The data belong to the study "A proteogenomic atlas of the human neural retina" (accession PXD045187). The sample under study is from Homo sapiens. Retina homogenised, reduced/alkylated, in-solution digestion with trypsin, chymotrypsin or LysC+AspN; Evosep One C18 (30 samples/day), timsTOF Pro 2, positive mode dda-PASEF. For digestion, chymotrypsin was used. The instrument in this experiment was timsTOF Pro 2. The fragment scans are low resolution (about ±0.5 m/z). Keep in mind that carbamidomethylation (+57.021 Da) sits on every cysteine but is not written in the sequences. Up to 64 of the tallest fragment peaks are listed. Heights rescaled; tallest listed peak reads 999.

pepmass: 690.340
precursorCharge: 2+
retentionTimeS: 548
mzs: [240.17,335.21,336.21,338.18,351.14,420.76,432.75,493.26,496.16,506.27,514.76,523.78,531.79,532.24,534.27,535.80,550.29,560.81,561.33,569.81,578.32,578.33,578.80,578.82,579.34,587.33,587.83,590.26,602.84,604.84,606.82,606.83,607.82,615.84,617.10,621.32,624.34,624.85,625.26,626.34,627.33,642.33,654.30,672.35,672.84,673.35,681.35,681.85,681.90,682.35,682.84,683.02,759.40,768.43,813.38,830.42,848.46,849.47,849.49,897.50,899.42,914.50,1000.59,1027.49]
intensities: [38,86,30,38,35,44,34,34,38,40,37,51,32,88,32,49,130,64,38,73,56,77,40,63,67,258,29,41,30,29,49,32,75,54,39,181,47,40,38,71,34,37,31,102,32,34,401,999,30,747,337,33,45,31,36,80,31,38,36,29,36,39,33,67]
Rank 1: QMGTNKVASQKGM (99%)
Elemental formula: C55H98N18O19S2
Monoisotopic mass: 1378.6697 Da
Explained intensity: 26%
Cleavages seen: 5 of 12
Protein's organism: Homo sapiens
Measured neutral mass: 1378.665 Da
Termini: one end was not made by the enzyme
Annotated peaks:
335.21 y3
550.29 y5
621.32 y6
848.46 y8
532.24 b5
759.40 b7
830.42 b8
587.33 b11++
642.33 b6-H2O
813.38 b8-NH3
899.42 b9-H2O
1027.49 b10-H2O
681.35 prec-H2O++